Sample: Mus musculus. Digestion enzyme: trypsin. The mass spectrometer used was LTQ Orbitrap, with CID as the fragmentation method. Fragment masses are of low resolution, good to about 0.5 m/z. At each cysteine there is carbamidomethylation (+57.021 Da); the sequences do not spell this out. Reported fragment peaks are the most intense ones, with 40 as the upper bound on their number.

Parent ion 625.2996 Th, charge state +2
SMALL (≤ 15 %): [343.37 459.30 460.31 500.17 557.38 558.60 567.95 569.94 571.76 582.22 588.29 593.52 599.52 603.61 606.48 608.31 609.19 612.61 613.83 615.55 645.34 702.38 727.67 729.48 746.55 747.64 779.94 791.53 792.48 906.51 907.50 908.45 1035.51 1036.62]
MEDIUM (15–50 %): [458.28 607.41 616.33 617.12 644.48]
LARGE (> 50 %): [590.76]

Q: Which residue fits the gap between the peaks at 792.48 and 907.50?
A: Between the peaks lies a gap of 115.02, matching aspartate (D), for which the residue mass is 115.03.

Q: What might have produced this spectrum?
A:
1) ITEDFSVDPAR	0.90

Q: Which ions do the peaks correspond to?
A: 458.28 (y4) | 616.33 (precursor-H2O(2+)) | 644.48 (y6) | 343.37 (y3) | 606.48 (b5) | 1035.51 (y9) | 791.53 (y7) | 557.38 (y5) | 907.50 (b8) | 588.29 (b5-H2O) | 459.30 (b4) | 792.48 (b7) | 906.51 (y8) | 1036.62 (y9 13C) | 645.34 (y6 13C) | 908.45 (b8 13C)

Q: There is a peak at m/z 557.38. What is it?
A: The ion at m/z 557.38 is y5, corresponding to the last 5 residues (VDPAR), charge 1+.

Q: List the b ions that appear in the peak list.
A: b4, b5, b7 and b8.

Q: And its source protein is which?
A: Chronophin (Pdxp, P60487), residues 218 to 228; number of other genes with the same peptide: 1.